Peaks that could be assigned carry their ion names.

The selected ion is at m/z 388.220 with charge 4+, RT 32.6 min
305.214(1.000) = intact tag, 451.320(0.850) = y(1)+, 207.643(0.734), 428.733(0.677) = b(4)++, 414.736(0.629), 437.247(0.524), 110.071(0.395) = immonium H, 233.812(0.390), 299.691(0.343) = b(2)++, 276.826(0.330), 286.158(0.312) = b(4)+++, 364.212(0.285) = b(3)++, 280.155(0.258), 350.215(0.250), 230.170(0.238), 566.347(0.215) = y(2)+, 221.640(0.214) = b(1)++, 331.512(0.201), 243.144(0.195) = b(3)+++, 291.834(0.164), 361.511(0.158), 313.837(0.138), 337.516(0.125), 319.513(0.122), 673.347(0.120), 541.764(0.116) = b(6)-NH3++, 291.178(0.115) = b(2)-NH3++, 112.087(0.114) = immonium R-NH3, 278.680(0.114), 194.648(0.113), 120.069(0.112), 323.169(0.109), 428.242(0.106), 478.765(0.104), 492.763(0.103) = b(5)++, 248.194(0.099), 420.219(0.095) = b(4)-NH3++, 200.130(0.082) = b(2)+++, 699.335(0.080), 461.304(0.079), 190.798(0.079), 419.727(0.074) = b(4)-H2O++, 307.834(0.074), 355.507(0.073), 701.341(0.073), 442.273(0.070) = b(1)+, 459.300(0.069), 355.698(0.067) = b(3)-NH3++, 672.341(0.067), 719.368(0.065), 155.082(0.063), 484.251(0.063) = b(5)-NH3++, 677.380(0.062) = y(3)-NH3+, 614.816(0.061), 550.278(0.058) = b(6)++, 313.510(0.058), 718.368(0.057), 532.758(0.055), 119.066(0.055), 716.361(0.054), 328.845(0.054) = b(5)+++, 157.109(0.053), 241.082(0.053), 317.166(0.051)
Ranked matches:
1) [TMTpro]-HREEQDK[TMTpro] - 0.98
Modified residues: a TMTpro tag on the N-terminus and a TMTpro tag on K7
Calculated mass: 1548.8505 Da
Bond coverage: 6 of 6
Residues whose order the peaks leave open: none

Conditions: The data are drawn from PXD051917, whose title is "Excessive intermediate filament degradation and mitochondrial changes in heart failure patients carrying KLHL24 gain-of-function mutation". The sample originates from Homo sapiens. The peptides come from proteins digested with trypsin. Setup: Orbitrap Exploris 480, HCD.